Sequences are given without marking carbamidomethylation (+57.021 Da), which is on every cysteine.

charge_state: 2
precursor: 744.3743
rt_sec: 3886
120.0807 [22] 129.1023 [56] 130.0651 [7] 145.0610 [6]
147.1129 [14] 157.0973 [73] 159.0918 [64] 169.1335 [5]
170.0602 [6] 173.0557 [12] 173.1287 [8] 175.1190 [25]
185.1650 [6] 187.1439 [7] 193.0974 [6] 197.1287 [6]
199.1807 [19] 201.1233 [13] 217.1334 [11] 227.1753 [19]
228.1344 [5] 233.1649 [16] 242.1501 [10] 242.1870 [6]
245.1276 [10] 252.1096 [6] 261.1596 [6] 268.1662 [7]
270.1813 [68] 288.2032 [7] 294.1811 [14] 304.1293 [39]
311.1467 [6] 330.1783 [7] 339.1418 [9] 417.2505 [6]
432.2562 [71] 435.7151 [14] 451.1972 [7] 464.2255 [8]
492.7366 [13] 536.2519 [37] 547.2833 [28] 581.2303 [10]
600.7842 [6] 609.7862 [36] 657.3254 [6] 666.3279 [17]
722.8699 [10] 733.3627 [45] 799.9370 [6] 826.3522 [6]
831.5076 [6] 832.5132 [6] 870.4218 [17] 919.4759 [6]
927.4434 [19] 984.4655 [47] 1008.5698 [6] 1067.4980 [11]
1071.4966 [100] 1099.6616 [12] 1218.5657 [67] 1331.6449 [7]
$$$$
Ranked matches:
#1 (carb)-LLFSGGHWDGSLR | 99%
Calculated monoisotopic mass: 1486.7317 Da | Error: +1.6 ppm | Bonds covered: 11 of 12 | Source protein: Neurobeachin-like protein 2 (NBEAL2, Q6ZNJ1)
Fragment matches:
| m/z | ion |
|---|---|
| 1071.4966 | y10 |
| 157.0973 | b1 |
| 432.2562 | y4 |
| 270.1813 | b2 |
| 1218.5657 | y11 |
| 159.0918 | imm W |
| 129.1023 | a1 |
| 984.4655 | y9 |
| 733.3627 | y6 |
| 536.2519 | y10(2+) |
| 609.7862 | y11(2+) |
| 547.2833 | y5 |
| 175.1190 | y1 |
| 120.0807 | imm F |
| 927.4434 | y8 |
| 666.3279 | y12(2+) |
| 870.4218 | y7 |
| 233.1649 | int LF-CO |
| 435.7151 | y7(2+) |
| 492.7366 | y9(2+) |
| 201.1233 | int SL |
| 173.0557 | int DG |
| 339.1418 | int SGGH |
| 464.2255 | y8(2+) |
| 173.1287 | int SL-CO |
| 1331.6449 | y12 |
| 288.2032 | y2 |
| 261.1596 | int LF |
| 145.0610 | int SG |
| 242.1870 | a2 |
| 252.1096 | int GGH |
| 417.2505 | b3 |

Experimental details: The sample originates from Homo sapiens. Sample details: clinical group: histologically normal; time: adult; material: monocytes; extract: basic reversed-phase peptide fractionation; method: basic reversed-phase fractionation, LTQ Orbitrap Elite; fraction: 05. The peptides result from digestion with trypsin. The data were collected using HCD fragmentation.